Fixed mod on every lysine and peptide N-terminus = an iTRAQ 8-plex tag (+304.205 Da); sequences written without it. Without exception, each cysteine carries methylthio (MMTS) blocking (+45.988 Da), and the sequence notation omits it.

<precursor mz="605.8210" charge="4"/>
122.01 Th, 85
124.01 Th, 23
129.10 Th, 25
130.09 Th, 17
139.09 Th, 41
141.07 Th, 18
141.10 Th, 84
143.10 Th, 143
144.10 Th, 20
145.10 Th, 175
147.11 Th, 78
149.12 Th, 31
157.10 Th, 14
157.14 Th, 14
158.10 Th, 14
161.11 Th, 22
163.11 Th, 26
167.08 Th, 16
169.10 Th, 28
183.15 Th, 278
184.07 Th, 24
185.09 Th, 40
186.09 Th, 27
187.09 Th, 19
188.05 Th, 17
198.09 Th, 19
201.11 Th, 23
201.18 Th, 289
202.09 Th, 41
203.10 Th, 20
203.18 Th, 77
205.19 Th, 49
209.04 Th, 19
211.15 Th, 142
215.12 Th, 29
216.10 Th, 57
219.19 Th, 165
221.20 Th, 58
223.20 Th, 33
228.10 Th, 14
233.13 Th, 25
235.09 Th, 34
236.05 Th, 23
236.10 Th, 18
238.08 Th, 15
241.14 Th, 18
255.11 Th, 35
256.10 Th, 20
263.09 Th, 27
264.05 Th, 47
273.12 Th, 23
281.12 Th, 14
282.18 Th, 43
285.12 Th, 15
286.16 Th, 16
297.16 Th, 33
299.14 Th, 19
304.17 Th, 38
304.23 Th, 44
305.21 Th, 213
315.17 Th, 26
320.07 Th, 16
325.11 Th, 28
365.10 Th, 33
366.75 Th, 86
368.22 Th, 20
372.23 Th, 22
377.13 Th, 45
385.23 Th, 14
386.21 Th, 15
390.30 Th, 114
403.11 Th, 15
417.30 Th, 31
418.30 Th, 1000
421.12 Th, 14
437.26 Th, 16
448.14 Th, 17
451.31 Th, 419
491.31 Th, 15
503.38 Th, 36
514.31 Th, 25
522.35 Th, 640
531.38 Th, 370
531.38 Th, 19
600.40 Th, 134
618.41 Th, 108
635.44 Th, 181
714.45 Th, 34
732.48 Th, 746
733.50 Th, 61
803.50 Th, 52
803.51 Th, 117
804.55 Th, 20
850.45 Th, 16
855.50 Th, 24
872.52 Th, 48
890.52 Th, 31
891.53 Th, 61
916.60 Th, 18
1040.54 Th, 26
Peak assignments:
ion	m/z
y1	451.31
y2	522.35
y3	635.44
y4	732.48
y4^2+	366.75
y6	916.60
b1	418.30
b2	531.38
b3	618.41
b5	803.50
b6	890.52
b3-18	600.40
b4-18	714.45
b6-18	872.52
a1	390.30
a2	503.38
int AP	169.10
int PL-28	183.15
int PL	211.15
int TN	216.10
int NC-28	236.05
int NC	264.05
int SNA	273.12
int LAP	282.18
int NCL	377.13
whole tag	305.21
Candidate sequences:
* IISNASCTTNCLAPLAK (99%)
Modified residues: only the fixed ones | Calculated mass: 2419.2557 Da | Precursor mass error: -0.3 ppm | Matched intensity: 63% | Bonds covered: 10 of 16 | From protein: Glyceraldehyde-3-phosphate dehydrogenase (GAPDH, P04406) | Position in protein: 146-162 | Observed mass: 2419.255 Da | Order not fixed by the main ion series: N4-A5, C7-C11, L12-A13

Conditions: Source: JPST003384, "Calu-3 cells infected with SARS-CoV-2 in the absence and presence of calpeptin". The sample originates from Homo sapiens. Sample conditions: strain: Calu-3; material: cells. The enzyme used for digestion was trypsin. Data were collected on TripleTOF 5600.